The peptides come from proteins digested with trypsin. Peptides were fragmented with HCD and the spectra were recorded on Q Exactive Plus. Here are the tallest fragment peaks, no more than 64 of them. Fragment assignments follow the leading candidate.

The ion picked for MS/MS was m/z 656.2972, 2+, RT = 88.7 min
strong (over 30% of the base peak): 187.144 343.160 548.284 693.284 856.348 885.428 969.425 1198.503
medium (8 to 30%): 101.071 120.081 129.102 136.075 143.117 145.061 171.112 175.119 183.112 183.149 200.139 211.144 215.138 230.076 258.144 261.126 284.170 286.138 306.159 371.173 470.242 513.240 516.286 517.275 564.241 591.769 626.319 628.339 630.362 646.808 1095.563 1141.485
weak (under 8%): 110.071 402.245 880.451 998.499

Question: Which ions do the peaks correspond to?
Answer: y1 +R = 175.119, y2 +M = 306.159, y4 +EE = 564.241, y5 +E = 693.284, y6 +Y = 856.348, y7 +L = 969.425, y8 +D[Carbamidomethyl] = 1141.485, y9 +G = 1198.503, b2 +LG = 171.112, b3 +D[Carbamidomethyl] = 343.160, a2 = 143.117, internal-GD[Carbamidomethyl] = 230.076, internal-D[Carbamidomethyl]L-CO = 258.144, internal-D[Carbamidomethyl]L = 286.138, Y immonium = 136.075

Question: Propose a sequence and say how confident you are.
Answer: LGD[Carbamidomethyl]LYEEEMR
Confidence: 0.90

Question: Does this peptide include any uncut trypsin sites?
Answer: Missed cleavages: none.